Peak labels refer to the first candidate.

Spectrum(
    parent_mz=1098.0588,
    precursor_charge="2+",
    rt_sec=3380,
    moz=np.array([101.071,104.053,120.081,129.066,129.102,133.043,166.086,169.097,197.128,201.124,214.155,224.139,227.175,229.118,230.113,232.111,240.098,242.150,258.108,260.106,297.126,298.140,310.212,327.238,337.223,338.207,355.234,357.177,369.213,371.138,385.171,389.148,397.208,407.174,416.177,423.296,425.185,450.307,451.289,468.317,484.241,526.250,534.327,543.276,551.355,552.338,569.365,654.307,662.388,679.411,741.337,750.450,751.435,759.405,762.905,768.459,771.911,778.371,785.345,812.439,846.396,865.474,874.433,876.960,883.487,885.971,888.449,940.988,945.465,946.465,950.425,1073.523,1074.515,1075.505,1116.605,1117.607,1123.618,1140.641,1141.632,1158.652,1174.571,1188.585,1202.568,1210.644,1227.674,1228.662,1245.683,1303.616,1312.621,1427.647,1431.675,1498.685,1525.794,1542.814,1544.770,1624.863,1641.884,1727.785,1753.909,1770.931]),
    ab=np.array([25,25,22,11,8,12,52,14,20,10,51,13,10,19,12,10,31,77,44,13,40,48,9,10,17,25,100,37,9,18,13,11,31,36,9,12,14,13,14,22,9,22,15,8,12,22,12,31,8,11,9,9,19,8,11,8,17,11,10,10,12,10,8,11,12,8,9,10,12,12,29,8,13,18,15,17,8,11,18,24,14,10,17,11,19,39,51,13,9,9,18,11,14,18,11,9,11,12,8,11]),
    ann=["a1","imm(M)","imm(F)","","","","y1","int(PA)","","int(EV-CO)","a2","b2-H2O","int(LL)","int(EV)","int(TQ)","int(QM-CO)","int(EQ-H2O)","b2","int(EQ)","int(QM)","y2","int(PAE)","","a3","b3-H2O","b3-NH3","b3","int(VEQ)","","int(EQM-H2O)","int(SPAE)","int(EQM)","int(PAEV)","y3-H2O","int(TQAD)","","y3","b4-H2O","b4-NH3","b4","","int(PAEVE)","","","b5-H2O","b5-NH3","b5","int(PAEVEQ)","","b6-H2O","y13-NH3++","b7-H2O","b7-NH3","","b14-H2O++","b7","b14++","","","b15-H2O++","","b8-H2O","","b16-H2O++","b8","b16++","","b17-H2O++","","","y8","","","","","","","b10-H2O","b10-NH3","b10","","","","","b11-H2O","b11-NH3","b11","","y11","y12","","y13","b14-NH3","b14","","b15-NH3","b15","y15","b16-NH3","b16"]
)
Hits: {"QLLLTQADKFSPAEVEQMF": "confident"}
Mods: none
Molecular formula: C99H155N23O31S
Theoretical neutral mass: 2194.0980 Da
Mass error: +2.3 ppm
Intensity explained: 79%
Backbone bonds with an ion: 14 of 18
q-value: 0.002
Protein: Myosin regulatory light chain 2, atrial isoform (MYL7, Q01449)
Taxon: Homo sapiens
Observed mass: 2194.103 Da
Peptide ends: one end was not made by the enzyme
Residues the ladder does not order: Q1-L2, K9-F10, P12-E14

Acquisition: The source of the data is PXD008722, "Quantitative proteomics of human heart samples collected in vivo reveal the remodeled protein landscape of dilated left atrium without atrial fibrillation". organism=Homo sapiens. The sample: material: right atrium biopsy; clinical group: mitral valve regurgitation; fraction: 10. The digesting enzyme was trypsin. Spectra were recorded on Q Exactive using HCD fragmentation.